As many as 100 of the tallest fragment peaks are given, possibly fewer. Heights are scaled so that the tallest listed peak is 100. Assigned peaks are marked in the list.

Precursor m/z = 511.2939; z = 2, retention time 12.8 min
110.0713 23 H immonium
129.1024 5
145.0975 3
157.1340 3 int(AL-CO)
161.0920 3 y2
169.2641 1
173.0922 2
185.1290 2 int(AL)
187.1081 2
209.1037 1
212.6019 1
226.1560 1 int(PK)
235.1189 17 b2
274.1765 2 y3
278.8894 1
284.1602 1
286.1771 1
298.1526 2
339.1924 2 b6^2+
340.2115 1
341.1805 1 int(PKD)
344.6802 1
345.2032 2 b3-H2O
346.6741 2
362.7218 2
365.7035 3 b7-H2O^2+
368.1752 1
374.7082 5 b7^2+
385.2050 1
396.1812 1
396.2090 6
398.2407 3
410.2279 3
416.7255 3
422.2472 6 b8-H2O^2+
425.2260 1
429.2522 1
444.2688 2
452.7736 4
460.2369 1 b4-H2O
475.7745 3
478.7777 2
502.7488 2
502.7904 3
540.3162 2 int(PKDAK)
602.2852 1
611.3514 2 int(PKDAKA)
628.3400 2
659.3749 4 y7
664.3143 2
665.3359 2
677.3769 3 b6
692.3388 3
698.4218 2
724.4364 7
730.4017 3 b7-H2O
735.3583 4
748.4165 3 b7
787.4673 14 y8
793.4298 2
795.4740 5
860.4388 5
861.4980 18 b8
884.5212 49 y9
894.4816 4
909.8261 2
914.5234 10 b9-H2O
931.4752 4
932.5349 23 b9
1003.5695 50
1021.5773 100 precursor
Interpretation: HPKDAKALAA, confident, 99%
Modifications: none
Calculated monoisotopic mass: 1020.5716 Da
Share of listed intensity explained: 66%
Bond coverage: 7 of 9
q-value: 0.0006
Taxon: Homo sapiens
Order not shown by the fragments: D4-K6
Further peaks fit a co-eluting peptide: TALAHTQHAA [z=2] - b2 173.0922, b3 286.1771, y3 298.1526, y6 664.3143, y7 735.3583, b8 860.4388, b9 931.4752

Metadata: The sample was prepared from Homo sapiens. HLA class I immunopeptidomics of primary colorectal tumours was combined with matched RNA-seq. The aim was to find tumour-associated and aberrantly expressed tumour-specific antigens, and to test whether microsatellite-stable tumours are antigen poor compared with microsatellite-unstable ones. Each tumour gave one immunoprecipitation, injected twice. Experimental condition: material: primary tumor tissue (colon); clinical group: colorectal adenocarcinoma; extract: HLA class I peptides (W6/32 immunoprecipitation). The spectra come from peptides that were not subjected to protease digestion. Acquisition instrument: Orbitrap Ascend.